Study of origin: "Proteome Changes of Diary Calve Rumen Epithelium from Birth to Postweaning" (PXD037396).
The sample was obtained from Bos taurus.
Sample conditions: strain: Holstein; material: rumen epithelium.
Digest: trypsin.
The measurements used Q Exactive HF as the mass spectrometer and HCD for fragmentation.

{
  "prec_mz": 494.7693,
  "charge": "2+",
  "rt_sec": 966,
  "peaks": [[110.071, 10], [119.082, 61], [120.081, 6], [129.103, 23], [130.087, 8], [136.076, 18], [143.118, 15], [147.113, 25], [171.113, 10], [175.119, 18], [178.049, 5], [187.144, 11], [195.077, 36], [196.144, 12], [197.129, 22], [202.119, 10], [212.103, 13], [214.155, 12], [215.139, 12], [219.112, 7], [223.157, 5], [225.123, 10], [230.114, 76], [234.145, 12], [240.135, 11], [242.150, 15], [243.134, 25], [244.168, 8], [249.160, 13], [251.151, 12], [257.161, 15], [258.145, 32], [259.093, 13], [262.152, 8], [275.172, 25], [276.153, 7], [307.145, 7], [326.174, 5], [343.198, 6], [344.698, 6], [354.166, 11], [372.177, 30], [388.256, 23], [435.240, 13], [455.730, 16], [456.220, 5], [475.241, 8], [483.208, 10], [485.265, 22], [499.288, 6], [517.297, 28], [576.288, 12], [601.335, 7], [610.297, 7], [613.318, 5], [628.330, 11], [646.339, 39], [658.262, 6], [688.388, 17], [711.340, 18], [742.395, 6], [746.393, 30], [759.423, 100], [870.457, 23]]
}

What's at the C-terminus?
Lysine, symbol K.

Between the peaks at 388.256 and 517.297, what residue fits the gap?
The observed gap, 129.041, agrees with the residue mass of glutamate (E), 129.043.

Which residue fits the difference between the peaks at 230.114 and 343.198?
Gap 113.084: leucine or isoleucine (L/I), residue mass 113.084.

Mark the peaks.
147.113: y1 +K
275.172: y2 +Q
388.256: y3 +L
517.297: y4 +E
646.339: y5 +E
759.423: y6 +L
230.114: b2 +TQ
343.198: b3 +L
129.103: y1-H2O
130.087: y1-NH3
257.161: y2-H2O
258.145: y2-NH3
499.288: y4-H2O
628.330: y5-H2O
742.395: y6-NH3
870.457: y7-NH3
435.240: y7-H2O++
212.103: b2-H2O
326.174: b3-NH3
202.119: a2
214.155: QL-CO internal
215.139: LE-CO internal
225.123: LE-H2O internal
242.150: QL internal
243.134: LE internal
259.093: EE internal
354.166: LEE-H2O internal
372.177: LEE internal
485.265: LEEL internal

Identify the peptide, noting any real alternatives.
TQLEELQK
Confidence: 0.99
Close rivals: none

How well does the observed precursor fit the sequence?
The calculated m/z equals 494.7691; accordingly, the error equals +0.4 ppm.

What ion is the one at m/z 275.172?
It is y2 at m/z 275.172: the last 2 residues (QK), charge 1+.

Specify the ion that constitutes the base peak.
The m/z 759.423 peak is y6, meaning the last 6 residues (LEELQK), charge 1+.